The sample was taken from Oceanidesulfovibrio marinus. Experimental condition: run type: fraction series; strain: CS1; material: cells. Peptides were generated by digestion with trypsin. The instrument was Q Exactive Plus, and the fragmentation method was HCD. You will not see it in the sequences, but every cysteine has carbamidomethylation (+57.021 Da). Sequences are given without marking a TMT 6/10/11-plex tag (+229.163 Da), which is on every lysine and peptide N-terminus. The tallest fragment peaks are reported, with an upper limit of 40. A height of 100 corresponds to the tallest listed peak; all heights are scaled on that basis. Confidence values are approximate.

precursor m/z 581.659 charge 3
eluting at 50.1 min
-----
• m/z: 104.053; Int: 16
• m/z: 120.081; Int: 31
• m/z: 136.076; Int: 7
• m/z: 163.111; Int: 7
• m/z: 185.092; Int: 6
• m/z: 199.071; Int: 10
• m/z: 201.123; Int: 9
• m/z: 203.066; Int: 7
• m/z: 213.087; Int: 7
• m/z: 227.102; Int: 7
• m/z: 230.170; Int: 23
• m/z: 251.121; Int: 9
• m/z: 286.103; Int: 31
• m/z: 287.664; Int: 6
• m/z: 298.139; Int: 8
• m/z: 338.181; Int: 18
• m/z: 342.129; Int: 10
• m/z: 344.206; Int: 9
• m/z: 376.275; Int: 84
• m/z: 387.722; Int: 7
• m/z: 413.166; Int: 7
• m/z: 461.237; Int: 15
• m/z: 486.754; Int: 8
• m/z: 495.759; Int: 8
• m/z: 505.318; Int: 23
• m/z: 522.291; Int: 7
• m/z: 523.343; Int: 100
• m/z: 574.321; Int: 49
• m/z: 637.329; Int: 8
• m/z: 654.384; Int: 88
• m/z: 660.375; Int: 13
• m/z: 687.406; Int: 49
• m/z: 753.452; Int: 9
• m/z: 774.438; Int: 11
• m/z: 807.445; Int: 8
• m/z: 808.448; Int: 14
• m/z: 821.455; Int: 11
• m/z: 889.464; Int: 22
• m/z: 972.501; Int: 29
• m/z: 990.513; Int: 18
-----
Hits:
1. CALLSDTVMFK | 99%
Chemical formula: C72[13C]8H133N15[15N]2O21S2; Theoretical neutral mass: 1741.9512 Da; Matched intensity: 69%; Backbone bonds with an ion: 9 of 10; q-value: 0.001; Taxon: Oceanidesulfovibrio marinus
What each peak is: 104.053 = Imm-M, 120.081 = Imm-F, 201.123 = int. LS, 203.066 = int. SD, 230.170 = cleaved tag, 376.275 = y1+, 461.237 = b2+, 523.343 = y2+, 574.321 = b3+, 654.384 = y3+, 687.406 = b4+, 753.452 = y4+, 774.438 = b5+, 889.464 = b6+, 972.501 = b7-H2O+, 990.513 = b7+